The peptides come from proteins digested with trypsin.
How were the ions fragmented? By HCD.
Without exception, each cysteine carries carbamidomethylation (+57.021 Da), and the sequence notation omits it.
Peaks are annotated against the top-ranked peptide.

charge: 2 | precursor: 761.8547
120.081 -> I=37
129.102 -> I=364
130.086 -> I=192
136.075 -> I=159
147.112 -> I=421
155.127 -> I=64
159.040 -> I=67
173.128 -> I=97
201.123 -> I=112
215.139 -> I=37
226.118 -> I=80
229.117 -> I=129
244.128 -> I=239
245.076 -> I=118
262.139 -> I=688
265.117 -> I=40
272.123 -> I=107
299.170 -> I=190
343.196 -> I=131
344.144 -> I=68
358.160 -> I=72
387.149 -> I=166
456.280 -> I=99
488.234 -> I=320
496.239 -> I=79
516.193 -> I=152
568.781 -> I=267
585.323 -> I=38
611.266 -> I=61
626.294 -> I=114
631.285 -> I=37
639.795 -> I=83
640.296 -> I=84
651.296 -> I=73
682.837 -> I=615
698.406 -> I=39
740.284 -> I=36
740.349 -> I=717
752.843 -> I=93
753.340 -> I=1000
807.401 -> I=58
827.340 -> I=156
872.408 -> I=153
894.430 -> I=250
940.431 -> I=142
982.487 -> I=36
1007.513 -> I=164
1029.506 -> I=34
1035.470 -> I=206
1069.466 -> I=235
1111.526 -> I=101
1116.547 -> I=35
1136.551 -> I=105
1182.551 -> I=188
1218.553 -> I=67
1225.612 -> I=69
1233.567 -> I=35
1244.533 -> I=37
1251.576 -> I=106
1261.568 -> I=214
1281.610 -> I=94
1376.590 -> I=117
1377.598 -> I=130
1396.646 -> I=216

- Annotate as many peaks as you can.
  753.340,p-NH3(2+)
262.139,y2
682.837,y11(2+)
147.112,y1
129.102,y1-H2O
488.234,y4
568.781,y9(2+)
894.430,y7
244.128,a2
1261.568,b10
1035.470,b8
130.086,y1-NH3
387.149,b3
1007.513,y8
136.075,imm(Y)
872.408,b7
516.193,b4
1377.598,b11 iso1
229.117,internal-LD
245.076,internal-DE
1376.590,b11
626.294,y10(2+)
201.123,internal-LS
272.123,b2
1251.576,y10
1136.551,y9
173.128,internal-LS-CO
752.843,p-H2O(2+)
651.296,y5
358.160,internal-LDE
159.040,b1
611.266,b5-H2O
807.401,y6
1244.533,b10-NH3
631.285,b10(2+)
1233.567,y10-H2O

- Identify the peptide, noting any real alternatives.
  (carb)-DLDELSRYPEDK (high)

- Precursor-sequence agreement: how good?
  Error in ppm: +0.1 (calculated m/z 761.8546).

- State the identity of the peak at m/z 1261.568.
  Peak m/z 1261.568 -> b10: the first 10 residues (DLDELSRYPE), charge 1+.

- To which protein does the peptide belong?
  Matrin-3 (MATR3, P43243), residues 121 to 132.

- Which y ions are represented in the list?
  y1, y2, y4, y5, y6, y7, y8, y9, y10 and y11.